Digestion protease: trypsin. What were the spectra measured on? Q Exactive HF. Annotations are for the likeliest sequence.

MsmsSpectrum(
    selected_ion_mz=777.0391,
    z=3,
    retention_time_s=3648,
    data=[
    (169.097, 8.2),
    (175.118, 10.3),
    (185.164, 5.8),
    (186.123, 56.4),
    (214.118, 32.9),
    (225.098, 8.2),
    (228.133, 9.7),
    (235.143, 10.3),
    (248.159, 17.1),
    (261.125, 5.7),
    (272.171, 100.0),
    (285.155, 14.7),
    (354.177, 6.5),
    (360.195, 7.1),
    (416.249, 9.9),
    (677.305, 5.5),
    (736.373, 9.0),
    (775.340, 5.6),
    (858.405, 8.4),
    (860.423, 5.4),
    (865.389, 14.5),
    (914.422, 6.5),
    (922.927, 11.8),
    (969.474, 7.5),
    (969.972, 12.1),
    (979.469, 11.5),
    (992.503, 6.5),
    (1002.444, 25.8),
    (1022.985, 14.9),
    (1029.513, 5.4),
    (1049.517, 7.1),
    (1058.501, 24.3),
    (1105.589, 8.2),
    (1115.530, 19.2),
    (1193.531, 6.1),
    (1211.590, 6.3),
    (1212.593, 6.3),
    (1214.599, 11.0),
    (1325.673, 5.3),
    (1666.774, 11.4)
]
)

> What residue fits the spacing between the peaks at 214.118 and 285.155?
Peak-to-peak difference 71.037; matches alanine (A), residue mass 71.037.

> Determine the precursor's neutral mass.
2328.095 Da, obtained as 3 × (m/z − 1.00728).

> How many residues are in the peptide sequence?
Residues: 22.

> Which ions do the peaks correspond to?
248.159 y2 +TK
677.305 y6
865.389 y8 +ST
736.373 y14(2+)
858.405 y16(2+) +ED
922.927 y17(2+) +E
979.469 y18(2+) +L
1022.985 y19(2+) +S
1058.501 y20(2+) +A
214.118 b2 +NV
285.155 b3 +A
1002.444 b10
914.422 y17-NH3(2+)
354.177 b4-H2O
186.123 a2
225.098 internal HS

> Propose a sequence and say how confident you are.
NVASLEEDGSLVIHSTAQDDTK
Est. probability: 0.90

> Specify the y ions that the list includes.
y2, y6, y8, y14, y16, y17, y18, y19 and y20.